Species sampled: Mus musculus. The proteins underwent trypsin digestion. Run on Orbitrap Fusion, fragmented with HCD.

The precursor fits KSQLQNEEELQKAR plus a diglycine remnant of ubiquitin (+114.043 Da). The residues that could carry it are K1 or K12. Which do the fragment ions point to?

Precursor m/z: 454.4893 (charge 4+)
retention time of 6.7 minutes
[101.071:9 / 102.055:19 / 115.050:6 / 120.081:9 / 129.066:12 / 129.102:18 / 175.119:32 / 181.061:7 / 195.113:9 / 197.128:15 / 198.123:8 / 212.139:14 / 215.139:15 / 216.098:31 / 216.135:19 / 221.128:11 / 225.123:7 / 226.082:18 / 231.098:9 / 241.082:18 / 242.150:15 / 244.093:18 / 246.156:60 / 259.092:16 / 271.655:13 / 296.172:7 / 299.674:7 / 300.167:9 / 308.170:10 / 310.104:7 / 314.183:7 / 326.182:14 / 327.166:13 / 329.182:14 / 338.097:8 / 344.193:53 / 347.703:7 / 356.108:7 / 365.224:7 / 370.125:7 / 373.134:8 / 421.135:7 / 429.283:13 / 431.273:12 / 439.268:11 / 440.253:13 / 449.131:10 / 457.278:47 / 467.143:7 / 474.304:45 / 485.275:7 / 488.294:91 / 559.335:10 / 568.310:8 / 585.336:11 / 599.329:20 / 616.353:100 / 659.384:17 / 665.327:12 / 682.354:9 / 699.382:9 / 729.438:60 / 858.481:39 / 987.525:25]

K12, not K1, is consistent with y3 at 488.294, y4 at 616.353 and y5 at 729.438. The modification sits at K12, so the peptide is KSQLQNEEELQK[GG]AR.

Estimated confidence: very high, 99%
Fragment ions: imm. Q at 101.071, imm. E at 102.055, y1 at 175.119, b2-H2O at 198.123, SQ internal at 216.098, b2 at 216.135, NE-H2O internal at 226.082, EE-CO internal at 231.098, EE-H2O internal at 241.082, QL internal at 242.150, NE internal at 244.093, y2 at 246.156, EE internal at 259.092, y4-NH3²⁺ at 300.167, K[GG]A internal at 314.183, b3-H2O at 326.182, b3-NH3 at 327.166, SQL internal at 329.182, b3 at 344.193, y5²⁺ at 365.224, NEE internal at 373.134, a4 at 429.283, b4-H2O at 439.268, b4-NH3 at 440.253, b4 at 457.278, y3 at 488.294, b5-NH3 at 568.310, b5 at 585.336, y4-NH3 at 599.329, y4 at 616.353, b6-NH3 at 682.354, b6 at 699.382, y5 at 729.438, y6 at 858.481, y7 at 987.525